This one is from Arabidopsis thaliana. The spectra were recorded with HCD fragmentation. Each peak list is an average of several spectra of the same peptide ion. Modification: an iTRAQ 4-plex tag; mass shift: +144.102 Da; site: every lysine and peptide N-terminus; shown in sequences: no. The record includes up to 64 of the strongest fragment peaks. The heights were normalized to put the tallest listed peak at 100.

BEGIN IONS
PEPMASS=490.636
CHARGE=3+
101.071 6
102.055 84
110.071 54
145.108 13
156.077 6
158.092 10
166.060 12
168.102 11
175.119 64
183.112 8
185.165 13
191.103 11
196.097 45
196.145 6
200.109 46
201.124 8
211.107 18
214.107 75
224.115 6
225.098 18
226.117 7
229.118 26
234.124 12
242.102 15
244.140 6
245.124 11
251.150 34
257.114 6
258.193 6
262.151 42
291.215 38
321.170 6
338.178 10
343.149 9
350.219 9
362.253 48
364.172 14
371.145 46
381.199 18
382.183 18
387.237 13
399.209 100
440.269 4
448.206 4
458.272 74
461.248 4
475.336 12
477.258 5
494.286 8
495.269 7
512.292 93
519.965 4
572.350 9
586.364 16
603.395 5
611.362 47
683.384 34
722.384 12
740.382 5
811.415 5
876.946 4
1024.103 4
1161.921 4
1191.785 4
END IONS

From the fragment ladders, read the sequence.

The precursor has m/z 490.636 and charge 3+, which gives a neutral mass of 1468.886 Da.

y series, read from the C-terminus, starting from water plus a proton (19.018):
y1 291.215: +272.197 = K(+144.10)
y2 362.253: +71.038 = A
y3 475.336: +113.083 = L/I
y4 603.395: +128.059 = Q
Difference between MH+ and the last y ion: 866.50 = a gap, left open

b series read N-terminus first; origin at a proton (1.007):
b1 258.193: +257.186 = L/I with the terminal +144.10
b2 387.237: +129.044 = E
b3 458.272: +71.035 = A
b5 683.384: +225.112 = perhaps P + Q (order unknown)

From b 683.384, y 603.395 and the neutral mass: 184.12 = perhaps A + L/I (order unknown)

Result: LEA<gap 225.112><gap 184.12>QLAK, incomplete where a mass is shown. L = Leu or Ile.

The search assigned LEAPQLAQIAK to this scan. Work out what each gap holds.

PQ accounts for the 225.112 gap (calc. 225.111).
LA accounts for the 184.12 gap (calc. 184.121).
Calculated mass 1468.886 Da; observed 1468.886 Da.

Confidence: 0.99
Matched peaks: 101.071 imm. Q, 102.055 imm. E, 145.108 cleaved tag, 258.193 b1, 291.215 y1, 362.253 y2, 387.237 b2, 458.272 b3, 475.336 y3, 586.364 y4-NH3, 603.395 y4, 683.384 b5